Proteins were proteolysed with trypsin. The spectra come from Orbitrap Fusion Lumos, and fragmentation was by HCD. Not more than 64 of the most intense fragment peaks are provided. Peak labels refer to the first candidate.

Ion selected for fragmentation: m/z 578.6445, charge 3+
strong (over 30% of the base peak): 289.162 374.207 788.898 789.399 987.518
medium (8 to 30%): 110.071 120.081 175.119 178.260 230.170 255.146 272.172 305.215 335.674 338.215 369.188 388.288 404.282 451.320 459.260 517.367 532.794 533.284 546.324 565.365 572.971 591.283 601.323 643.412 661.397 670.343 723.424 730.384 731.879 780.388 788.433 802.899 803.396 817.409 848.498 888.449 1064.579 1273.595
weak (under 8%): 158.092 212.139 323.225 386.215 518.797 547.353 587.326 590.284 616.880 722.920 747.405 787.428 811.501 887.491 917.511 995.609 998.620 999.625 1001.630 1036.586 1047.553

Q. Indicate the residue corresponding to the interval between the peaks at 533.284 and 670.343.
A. It works out to 137.059, which fits histidine (H) (residue mass 137.059).

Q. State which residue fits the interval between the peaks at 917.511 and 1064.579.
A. The two peaks differ by 147.068; this matches phenylalanine (F), residue mass 147.068.

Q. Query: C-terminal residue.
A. Arginine, i.e. R.

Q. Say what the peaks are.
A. {"175.119": "y(1) +R", "272.172": "y(2) +P", "386.215": "y(3) +N", "533.284": "y(4) +F", "670.343": "y(5) +H", "335.674": "y(5)(2+)", "817.409": "y(6) +F", "888.449": "y(7) +A", "987.518": "y(8) +V", "747.405": "b(4)", "374.207": "b(4)(2+)", "917.511": "b(6) +VA", "459.260": "b(6)(2+)", "1064.579": "b(7) +F", "532.794": "b(7)(2+)", "601.323": "b(8)(2+) +H", "731.879": "b(10)(2+) +FN", "158.092": "y(1)-17", "255.146": "y(2)-17", "369.188": "y(3)-17", "730.384": "b(4)-17", "1047.553": "b(7)-17", "1036.586": "a(7)", "572.971": "precursor-17(3+)", "110.071": "Imm-H", "120.081": "Imm-F", "305.215": "intact tag"}

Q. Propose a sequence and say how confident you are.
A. (tmtpro)-RGNDVAFHFNPR - 0.99

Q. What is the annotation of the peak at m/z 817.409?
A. m/z 817.409 represents y(6), namely the last 6 residues (FHFNPR), charge 1+.

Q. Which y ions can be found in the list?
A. y1, y2, y3, y4, y5, y6, y7 and y8.

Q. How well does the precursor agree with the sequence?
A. Expected m/z 578.6434; deviation +2.0 ppm.